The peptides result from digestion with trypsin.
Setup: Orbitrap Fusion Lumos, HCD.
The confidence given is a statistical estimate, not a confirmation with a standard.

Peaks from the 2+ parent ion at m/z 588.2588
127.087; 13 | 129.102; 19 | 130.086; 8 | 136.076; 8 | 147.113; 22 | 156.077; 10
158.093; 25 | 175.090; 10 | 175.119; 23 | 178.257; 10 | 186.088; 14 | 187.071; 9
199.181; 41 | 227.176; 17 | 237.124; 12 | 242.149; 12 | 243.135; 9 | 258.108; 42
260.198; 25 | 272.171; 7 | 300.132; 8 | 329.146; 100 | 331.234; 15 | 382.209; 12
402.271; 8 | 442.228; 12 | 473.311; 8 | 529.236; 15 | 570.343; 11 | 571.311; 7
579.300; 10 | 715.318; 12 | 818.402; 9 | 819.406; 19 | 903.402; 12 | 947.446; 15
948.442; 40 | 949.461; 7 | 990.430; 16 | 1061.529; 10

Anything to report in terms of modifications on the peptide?
None.

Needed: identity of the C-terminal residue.
Histidine, H.

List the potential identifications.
{"NASSTWTQSGH": 0.99}

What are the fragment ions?
a2 (158.09), y9 (990.43), y5 (529.24), b2 (186.09), y6 (715.32), y8 (903.40), y1 (156.08), y3 (300.13)

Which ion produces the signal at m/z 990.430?
At m/z 990.430: y9, corresponding to the last 9 residues (SSTWTQSGH), charge 1+.

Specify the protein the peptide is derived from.
Uncharacterized protein (Moth_2244, Q2RGA8), residues 172 to 182 (shared; other genes: 1).

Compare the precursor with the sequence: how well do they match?
The calculated m/z equals 588.2574; accordingly, the error equals +2.3 ppm.